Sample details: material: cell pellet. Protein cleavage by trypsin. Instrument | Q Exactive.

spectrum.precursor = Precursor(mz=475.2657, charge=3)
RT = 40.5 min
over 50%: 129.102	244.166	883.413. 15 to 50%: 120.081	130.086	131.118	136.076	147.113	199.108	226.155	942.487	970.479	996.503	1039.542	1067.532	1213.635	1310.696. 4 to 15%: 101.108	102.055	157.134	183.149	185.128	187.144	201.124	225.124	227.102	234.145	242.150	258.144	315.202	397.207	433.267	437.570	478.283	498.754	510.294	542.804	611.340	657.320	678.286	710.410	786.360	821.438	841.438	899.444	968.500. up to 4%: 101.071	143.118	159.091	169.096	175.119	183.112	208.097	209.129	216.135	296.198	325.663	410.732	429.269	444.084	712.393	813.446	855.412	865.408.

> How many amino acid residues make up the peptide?
12 residues long.

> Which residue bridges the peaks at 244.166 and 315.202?
A difference of 71.036 is observed; it matches alanine (A), residue mass 71.037.

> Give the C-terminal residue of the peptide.
Lysine (K)

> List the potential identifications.
LPEEIREEIAPK
Confidence: very strong, 99%
Other contenders: none

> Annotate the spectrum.
y1 147.113; y2 244.166; y3 315.202; y8(2+) 478.283; y9(2+) 542.804; y10 1213.635; y11 1310.696; y11(3+) 437.570; b8 996.503; b8(2+) 498.754; y1-H2O 129.102; y1-NH3 130.086; y2-H2O 226.155; a2 183.149; a8 968.500; parent(2+) 712.393; immonium K 101.108; immonium E 102.055